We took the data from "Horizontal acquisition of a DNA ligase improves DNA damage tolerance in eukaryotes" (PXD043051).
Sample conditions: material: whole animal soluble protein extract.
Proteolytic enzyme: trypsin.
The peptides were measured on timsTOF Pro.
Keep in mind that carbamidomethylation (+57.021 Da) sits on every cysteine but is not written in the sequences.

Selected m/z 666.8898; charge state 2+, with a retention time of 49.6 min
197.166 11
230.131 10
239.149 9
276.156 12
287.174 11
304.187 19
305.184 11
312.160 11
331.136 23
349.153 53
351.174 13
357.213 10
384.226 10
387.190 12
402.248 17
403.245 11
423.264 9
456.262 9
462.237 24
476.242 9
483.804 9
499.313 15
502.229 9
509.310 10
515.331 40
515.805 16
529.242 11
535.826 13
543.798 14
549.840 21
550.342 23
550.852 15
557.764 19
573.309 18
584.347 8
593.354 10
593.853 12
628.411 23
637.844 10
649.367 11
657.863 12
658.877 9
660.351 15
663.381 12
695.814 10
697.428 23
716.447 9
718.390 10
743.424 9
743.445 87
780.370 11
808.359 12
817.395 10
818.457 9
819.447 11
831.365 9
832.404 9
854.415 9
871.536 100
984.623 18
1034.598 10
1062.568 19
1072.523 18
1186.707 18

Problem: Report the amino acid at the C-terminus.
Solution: R, arginine.

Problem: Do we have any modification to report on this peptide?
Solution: Negative.

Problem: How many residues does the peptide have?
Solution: 11 amino acid residues.

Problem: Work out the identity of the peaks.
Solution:
y7: 871.536
y6: 743.445
b3: 349.153
y4: 515.331
b4: 462.237
y9^2 iso1: 550.342
y5: 628.411
b3-H2O: 331.136
y9^2: 549.840
y8: 984.623
b5-NH3: 573.309
y3: 402.248
b9^2: 515.805
y10^2 iso1: 593.853
y10^2: 593.354
int. LKD: 357.213
y8-H2O^2: 483.804
y10-H2O^2: 584.347

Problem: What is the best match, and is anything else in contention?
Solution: FSNLKDLIVQR
Certainty: 0.99
Close rivals: none in contention

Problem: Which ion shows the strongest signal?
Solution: m/z 871.536 is assigned as y7, that is, the last 7 residues (KDLIVQR), charge 1+.